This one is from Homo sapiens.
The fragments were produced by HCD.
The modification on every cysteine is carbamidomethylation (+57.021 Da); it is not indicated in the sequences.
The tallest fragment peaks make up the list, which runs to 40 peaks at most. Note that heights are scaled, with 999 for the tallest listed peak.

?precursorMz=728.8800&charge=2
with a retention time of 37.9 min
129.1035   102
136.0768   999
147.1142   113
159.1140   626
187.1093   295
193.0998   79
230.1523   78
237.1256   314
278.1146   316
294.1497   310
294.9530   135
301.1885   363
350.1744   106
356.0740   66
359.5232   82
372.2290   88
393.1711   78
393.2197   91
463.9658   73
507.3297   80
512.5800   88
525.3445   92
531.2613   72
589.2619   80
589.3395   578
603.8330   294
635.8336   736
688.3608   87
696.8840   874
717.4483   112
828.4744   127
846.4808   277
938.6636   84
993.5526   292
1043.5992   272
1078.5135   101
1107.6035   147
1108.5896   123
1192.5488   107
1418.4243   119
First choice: SVYNFEKPVVM(ox)K (99%)
Modifications: oxidation on M11; Monoisotopic mass: 1455.7432 Da; Error: +1.5 ppm; Matched intensity: 74%; Bond coverage: 8 of 11; Measured neutral mass: 1455.745 Da
Fragment annotation: 147.1142 (y1 +K), 294.1497 (y2 +M(ox)), 393.2197 (y3 +V), 589.3395 (y5 +PV), 846.4808 (y7 +EK), 993.5526 (y8 +F), 1107.6035 (y9 +N), 635.8336 (y10++ +Y), 187.1093 (b2 +SV), 350.1744 (b3 +Y), 129.1035 (y1-H2O), 230.1523 (y2-CH4SO), 525.3445 (y5-CH4SO), 828.4744 (y7-H2O), 1043.5992 (y9-CH4SO), 603.8330 (y10-CH4SO++), 159.1140 (a2), 696.8840 (precursor-CH4SO++), 278.1146 (internal-YN), 136.0768 (imm Y)